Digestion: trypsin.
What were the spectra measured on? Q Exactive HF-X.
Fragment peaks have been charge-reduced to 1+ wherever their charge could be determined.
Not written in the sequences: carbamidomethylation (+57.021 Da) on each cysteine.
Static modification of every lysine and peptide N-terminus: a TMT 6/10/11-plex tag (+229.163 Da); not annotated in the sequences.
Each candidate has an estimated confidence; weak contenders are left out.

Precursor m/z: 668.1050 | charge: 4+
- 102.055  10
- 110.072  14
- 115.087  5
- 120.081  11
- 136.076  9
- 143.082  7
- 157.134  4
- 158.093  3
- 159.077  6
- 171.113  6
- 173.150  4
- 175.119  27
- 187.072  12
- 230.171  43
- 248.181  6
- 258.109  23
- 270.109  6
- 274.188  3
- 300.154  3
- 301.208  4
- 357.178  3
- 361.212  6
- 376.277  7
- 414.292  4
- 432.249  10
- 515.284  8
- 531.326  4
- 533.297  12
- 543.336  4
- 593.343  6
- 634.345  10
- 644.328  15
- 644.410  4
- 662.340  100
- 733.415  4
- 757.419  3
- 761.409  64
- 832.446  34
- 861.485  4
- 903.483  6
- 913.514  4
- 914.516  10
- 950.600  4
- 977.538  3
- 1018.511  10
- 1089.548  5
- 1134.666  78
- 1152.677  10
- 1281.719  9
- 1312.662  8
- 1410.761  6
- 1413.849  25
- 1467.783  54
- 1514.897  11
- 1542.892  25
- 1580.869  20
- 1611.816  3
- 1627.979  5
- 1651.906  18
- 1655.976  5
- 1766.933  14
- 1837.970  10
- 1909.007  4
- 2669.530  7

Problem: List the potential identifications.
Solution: MATEVAADALGEEW(+15.99)KGYVVR
Chance of being right: 90%

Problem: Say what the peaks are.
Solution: immonium E 102.055, int AA-28 115.087, immonium Y 136.076, int AA 143.082, y1-17 158.093, int AD-28 159.077, int VA 171.113, y1 175.119, int AD 187.072, tag ion 230.171, int AAD 258.109, y2 274.188, int EVA 300.154, int VAAD 357.178, b1 361.212, b2 432.249, b3-18 515.284, b3 533.297, y5 593.343, a4 634.345, b4-18 644.328, b4 662.340, a5 733.415, b5 761.409, b6 832.446, b7 903.483, y6 950.600, b8 1018.511, b9 1089.548, y7 1152.677, y8 1281.719, y9 1410.761, y10 1467.783, y11 1580.869, y12 1651.906, y13 1766.933, y14 1837.970, y15 1909.007